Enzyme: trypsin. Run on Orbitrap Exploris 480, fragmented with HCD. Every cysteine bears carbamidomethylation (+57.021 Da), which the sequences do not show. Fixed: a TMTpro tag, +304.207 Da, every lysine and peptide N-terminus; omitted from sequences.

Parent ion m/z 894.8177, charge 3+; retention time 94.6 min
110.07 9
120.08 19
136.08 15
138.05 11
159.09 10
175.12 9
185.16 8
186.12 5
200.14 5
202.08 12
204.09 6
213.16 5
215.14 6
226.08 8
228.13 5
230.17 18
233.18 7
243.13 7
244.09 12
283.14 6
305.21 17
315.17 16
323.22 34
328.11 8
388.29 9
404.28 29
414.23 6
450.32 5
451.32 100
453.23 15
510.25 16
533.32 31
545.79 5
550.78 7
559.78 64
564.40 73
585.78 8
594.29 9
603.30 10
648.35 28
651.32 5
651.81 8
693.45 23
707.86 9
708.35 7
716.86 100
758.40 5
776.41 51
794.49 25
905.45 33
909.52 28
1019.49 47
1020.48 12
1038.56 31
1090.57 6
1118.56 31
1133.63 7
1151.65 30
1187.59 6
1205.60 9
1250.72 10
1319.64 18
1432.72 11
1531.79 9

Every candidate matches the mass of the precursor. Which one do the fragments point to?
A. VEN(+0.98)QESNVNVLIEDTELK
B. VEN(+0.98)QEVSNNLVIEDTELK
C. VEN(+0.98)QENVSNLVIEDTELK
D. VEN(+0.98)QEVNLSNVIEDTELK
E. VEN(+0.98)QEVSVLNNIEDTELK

The peptide is VEN(+0.98)QENVSNLVIEDTELK (C). In terms of matched b and y ions, the counts are 15 for A, 17 for B, 19 for C, 16 for D and 13 for E.

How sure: secure
Fragment ions: 451.32 y1, 564.40 y2, 776.41 b4, 1019.49 b6, 905.45 b5, 533.32 b2, 1118.56 b7, 1038.56 y6, 1151.65 y7, 404.28 b1, 648.35 b3, 909.52 y5, 794.49 y4, 693.45 y3, 1319.64 b9, 305.21 whole tag, 315.17 int(SNL), 202.08 int(SN), 244.09 int(N(+0.98)Q), 1432.72 b10, 1250.72 y8, 1531.79 b11, 1205.60 b8, 185.16 int(LV-CO), 243.13 int(IE), 1133.63 y7-H2O, 1090.57 a7, 414.23 int(VSNL), 215.14 int(IE-CO), 1187.59 b8-H2O, 228.13 int(NL), 200.14 int(NL-CO), 213.16 int(LV), 758.40 b4-H2O